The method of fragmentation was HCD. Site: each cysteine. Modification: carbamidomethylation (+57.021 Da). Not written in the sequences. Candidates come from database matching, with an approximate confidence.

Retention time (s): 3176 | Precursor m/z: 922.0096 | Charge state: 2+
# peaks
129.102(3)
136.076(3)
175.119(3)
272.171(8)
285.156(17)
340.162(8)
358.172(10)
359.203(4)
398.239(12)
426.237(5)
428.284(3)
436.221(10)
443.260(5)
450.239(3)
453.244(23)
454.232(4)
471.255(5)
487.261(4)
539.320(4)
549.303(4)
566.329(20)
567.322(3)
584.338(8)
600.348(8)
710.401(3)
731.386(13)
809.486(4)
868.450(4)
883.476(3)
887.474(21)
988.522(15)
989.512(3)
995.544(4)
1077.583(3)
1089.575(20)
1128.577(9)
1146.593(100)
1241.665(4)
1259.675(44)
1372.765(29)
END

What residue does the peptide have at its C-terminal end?
Arginine, symbol R.

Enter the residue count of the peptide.
Its length is 18 residues.

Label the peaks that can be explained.
1146.593,y11
1259.675,y12
1372.765,y13
453.244,b5-H2O
887.474,y8
1089.575,y10
566.329,b6-H2O
285.156,int(NGL)
988.522,y9
731.386,y6
398.239,int(NGLL)
358.172,b4
1128.577,y11-H2O
584.338,b6
340.162,b4-H2O
600.348,y5
272.171,y2
443.260,a5
471.255,b5
426.237,int(LQSP)
487.261,y4
359.203,y3
1241.665,y12-H2O
995.544,b11-H2O
454.232,b5-NH3
175.119,y1

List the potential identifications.
SVNGLLIGTTGVMLQSPR (secure)